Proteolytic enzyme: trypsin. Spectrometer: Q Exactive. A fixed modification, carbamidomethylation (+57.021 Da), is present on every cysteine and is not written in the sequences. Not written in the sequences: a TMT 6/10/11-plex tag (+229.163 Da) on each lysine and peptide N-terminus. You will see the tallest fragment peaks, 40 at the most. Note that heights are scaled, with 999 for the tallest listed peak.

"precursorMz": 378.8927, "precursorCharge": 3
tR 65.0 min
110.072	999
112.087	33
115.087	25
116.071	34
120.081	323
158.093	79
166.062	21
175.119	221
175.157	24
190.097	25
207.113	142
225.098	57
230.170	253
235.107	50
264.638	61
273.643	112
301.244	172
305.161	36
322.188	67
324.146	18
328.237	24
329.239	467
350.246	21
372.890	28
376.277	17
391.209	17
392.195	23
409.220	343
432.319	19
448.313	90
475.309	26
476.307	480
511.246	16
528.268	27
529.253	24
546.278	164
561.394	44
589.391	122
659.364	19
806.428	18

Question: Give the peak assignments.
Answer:
175.119 y1 +R
322.188 y2 +F
409.220 y3 +S
546.278 y4 +H
273.643 y4++
659.364 y5 +I
806.428 y6 +F
329.239 b1 +V
476.307 b2 +F
589.391 b3 +I
158.093 y1-NH3
305.161 y2-NH3
391.209 y3-H2O
392.195 y3-NH3
528.268 y4-H2O
529.253 y4-NH3
264.638 y4-H2O++
301.244 a1
448.313 a2
561.394 a3
372.890 p-H2O+++
207.113 internal-SF-CO
225.098 internal-HS
235.107 internal-SF
110.072 imm(H)
112.087 imm(R-NH3)
120.081 imm(F)
230.170 cleaved tag

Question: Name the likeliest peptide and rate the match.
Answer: VFIHSFR (confidence 99%)

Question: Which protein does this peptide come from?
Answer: SRCR domain-containing protein (PRSS12, A0ABI7X0T3), residues 246 to 252.

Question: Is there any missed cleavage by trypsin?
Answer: None.

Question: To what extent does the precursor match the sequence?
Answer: Taking 378.8922 as the calculated m/z, the error equals +1.2 ppm.

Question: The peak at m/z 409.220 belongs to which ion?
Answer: Ion: y3. m/z: 409.220. Corresponds to the last 3 residues (SFR), charge 1+.